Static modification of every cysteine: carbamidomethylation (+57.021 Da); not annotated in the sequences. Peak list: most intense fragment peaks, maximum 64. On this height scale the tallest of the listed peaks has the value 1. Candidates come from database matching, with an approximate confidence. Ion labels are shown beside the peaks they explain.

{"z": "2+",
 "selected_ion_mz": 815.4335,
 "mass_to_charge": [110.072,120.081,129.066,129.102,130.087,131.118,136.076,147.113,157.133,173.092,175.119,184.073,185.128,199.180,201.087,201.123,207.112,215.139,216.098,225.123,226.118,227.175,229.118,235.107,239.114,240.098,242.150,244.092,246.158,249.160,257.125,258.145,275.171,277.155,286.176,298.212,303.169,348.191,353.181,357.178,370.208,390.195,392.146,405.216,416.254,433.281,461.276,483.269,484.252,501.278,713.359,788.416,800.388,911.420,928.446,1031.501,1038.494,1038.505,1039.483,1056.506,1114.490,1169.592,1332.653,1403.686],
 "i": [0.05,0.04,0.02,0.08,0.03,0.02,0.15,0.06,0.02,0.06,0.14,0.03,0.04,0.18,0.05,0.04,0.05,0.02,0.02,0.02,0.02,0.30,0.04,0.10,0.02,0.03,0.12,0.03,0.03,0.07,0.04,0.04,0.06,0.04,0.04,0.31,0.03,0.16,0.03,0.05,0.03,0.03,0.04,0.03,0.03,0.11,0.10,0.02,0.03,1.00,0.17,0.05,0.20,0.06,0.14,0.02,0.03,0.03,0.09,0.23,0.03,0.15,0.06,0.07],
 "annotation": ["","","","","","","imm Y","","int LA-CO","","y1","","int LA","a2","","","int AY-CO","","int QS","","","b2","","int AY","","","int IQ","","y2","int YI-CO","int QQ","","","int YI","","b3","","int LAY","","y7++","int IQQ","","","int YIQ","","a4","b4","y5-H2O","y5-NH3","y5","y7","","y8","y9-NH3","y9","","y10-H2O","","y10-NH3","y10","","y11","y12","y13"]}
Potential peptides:
  ILAYIQQSPDPSAAR (firm, 99%)
PTMs: none | Mass error: +0.1 ppm | Share of listed intensity explained: 80% | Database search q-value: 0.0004 | Species: Spodoptera frugiperda | Precursor neutral mass: 1628.852 Da | Order not fixed by the main ion series: P9-D10, P11-A13

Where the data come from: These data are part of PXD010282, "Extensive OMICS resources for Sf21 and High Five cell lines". The study's record names Spodoptera frugiperda and Trichoplusia ni. Recorded for this sample: strain: Sf21; material: cells; extract: tryptic peptides, high pH reversed-phase prefractionated; method: MaxQuant Andromeda peak list, HCD FTMS. The digestion used trypsin. Multiply charged fragments may be listed at their singly charged m/z, since the data were charge-deconvoluted.